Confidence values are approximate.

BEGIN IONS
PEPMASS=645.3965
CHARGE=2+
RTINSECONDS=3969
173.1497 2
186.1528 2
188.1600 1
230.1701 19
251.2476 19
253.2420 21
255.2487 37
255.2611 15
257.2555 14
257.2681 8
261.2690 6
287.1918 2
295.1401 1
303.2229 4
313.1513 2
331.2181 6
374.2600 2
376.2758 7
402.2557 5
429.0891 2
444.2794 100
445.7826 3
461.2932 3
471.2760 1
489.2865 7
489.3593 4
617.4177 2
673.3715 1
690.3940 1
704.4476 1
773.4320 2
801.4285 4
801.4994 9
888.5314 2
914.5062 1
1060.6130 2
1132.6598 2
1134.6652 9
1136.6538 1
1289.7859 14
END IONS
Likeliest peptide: (tmt)-TASPSQLK(tmt), almost certain, 99%
Modified residues: a TMT 6/10/11-plex tag on the N-terminus and a TMT 6/10/11-plex tag on K8
Chemical formula: C51[13C]8H102N12[15N]2O17
Calculated mass: 1288.7756 Da
Precursor mass error: +2.2 ppm
Bond coverage: 7 of 7
Neutral mass: 1288.778 Da
Labelled peaks:
230.1701 intact tag
303.2229 a1
331.2181 b1
374.2600 a2
376.2758 y1
402.2557 b2
461.2932 a3
471.2760 b3-H2O
489.2865 b3
489.3593 y2
617.4177 y3
673.3715 b5
704.4476 y4
773.4320 a6
801.4285 b6
801.4994 y5
888.5314 y6
914.5062 b7
1289.7859 precursor

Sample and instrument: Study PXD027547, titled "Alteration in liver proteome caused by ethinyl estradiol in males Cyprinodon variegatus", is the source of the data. Sample from Cyprinodon variegatus. Experimental condition: run type: fraction series; material: liver; sex: male; TMT mix: 5 ethinyl estradiol 100 ng/L pools and 5 solvent control (DMSO) pools; time: 7 days exposure. Proteolysis was carried out with trypsin. Mass spectrometer: LTQ Orbitrap Elite.